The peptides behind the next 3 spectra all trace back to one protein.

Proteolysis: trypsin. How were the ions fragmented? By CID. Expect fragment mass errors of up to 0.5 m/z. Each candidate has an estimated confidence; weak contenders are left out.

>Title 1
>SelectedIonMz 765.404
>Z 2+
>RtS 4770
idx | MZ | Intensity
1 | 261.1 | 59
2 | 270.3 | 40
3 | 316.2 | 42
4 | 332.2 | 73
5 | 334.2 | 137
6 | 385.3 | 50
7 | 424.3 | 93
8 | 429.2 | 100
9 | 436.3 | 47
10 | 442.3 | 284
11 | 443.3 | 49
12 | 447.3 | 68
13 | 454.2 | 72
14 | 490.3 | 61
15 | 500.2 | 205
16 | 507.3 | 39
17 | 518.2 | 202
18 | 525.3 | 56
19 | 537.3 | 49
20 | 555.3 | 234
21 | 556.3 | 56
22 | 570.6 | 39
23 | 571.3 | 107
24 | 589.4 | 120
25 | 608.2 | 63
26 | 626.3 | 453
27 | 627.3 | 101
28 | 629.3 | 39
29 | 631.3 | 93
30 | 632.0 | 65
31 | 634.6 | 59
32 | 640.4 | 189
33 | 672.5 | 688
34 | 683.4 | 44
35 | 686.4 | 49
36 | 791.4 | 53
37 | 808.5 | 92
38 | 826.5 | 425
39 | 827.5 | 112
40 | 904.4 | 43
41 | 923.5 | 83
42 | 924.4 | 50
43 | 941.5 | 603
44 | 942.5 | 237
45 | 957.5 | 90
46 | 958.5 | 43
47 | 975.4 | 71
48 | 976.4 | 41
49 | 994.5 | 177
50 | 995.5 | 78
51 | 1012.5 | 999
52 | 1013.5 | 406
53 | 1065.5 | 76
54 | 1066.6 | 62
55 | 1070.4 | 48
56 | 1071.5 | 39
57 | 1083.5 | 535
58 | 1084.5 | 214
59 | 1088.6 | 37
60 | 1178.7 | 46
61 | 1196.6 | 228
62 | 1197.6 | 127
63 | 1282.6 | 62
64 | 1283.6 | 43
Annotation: b3-H2O (316.2); b3 (334.2); y3 (385.3); y4-H2O (424.3); b4-H2O (429.2); y4 (442.3); y4 iso1 (443.3); b4 (447.3); a5 (490.3); b5-H2O (500.2); b5 (518.2); y5-H2O (537.3); y5 (555.3); y5 iso1 (556.3); b6-H2O (571.3); b6 (589.4); y6 (626.3); y6 iso1 (627.3); y13++ (672.5); b7-H2O (686.4); b8 (791.4); y8-H2O (808.5); y8 (826.5); y8 iso1 (827.5); b9 (904.4); y9-H2O (923.5); y9 (941.5); y9 iso1 (942.5); b10-H2O (957.5); b10 (975.4); b10 iso1 (976.4); y10-H2O (994.5); y10 (1012.5); y10 iso1 (1013.5); y11-H2O (1065.5); y11 (1083.5); y11 iso1 (1084.5); b11 (1088.6); y12-H2O (1178.7); y12 (1196.6); y12 iso1 (1197.6); b13 (1282.6); b13 iso1 (1283.6)
First choice: SVM[Oxidation]LAADSIALGHTK [confident]

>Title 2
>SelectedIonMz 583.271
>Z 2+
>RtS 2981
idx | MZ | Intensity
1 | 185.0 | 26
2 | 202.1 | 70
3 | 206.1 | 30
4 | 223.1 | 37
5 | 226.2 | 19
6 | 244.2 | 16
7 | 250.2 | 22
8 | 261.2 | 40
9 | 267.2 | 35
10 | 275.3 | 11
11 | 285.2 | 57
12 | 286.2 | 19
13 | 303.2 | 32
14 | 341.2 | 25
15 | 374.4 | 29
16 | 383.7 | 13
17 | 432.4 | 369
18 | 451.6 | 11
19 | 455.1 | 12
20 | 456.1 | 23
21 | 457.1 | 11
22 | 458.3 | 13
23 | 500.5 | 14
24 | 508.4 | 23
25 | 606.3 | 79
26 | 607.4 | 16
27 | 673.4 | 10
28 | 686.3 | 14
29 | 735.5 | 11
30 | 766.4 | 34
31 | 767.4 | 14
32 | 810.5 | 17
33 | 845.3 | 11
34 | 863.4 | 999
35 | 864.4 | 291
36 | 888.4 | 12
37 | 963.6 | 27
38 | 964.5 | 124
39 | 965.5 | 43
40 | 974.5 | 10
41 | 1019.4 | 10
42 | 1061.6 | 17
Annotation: b2-NH3 (185.0); b2 (202.1); y2 (261.2); b3-H2O (285.2); b3 (303.2); y3 (374.4); y7++ (432.4); y5 (606.3); y5 iso1 (607.4); y6 (766.4); y6 iso1 (767.4); y7 (863.4); y7 iso1 (864.4); y8 (964.5); y8 iso1 (965.5)
First choice: NSTPC[Carbamidomethyl]MTINK [confident]

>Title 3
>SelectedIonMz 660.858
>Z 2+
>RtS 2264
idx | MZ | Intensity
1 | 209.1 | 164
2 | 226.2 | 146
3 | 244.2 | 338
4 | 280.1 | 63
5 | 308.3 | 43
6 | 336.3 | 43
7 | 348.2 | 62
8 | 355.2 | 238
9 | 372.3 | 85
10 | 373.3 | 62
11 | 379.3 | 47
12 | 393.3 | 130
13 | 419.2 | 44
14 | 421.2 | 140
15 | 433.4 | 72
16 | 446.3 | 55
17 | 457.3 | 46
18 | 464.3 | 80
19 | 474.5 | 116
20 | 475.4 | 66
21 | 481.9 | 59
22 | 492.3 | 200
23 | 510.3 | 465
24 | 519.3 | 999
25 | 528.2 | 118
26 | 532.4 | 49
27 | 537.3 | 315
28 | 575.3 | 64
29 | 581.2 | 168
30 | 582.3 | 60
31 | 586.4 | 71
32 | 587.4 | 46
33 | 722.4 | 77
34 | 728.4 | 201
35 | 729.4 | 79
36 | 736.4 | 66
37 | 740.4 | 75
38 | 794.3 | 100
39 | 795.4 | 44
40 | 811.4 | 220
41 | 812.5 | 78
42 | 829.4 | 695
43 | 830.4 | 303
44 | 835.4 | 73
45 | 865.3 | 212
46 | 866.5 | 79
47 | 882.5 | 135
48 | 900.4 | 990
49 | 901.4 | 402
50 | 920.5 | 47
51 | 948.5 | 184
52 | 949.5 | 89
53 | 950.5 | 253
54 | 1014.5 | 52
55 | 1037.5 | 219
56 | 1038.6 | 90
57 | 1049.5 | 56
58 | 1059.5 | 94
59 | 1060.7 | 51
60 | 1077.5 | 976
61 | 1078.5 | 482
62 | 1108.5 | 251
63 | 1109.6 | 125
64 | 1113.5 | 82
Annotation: y2-H2O (226.2); y2 (244.2); y3-H2O (355.2); a4 (393.3); b4 (421.2); a5 (464.3); b5 (492.3); y4 (510.3); y9++ (519.3); b6-H2O (575.3); y5 (581.2); y5 iso1 (582.3); b7-H2O (722.4); y6 (728.4); y6 iso1 (729.4); b7 (740.4); b8 (811.4); y7 (829.4); y7 iso1 (830.4); y8-H2O (882.5); y8 (900.4); y8 iso1 (901.4); a9 (920.5); b9 (948.5); b9 iso1 (949.5); y9 (1037.5); y9 iso1 (1038.6); a10 (1049.5); b10-H2O (1059.5); b10-H2O iso1 (1060.7); b10 (1077.5); b10 iso1 (1078.5); y10 (1108.5); y10 iso1 (1109.6)
First choice: IVAHATFAHEPK [confident]

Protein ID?
Acetyl-CoA acetyltransferase (B9G79_08670, A0A1Z3N832, Bdellovibrio bacteriovorus).

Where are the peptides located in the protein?
NSTPCMTINK (77-86), SVMLAADSIALGHTK (94-108), IVAHATFAHEPK (274-285).

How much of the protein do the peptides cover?
37 of 391 residues, which is 9%.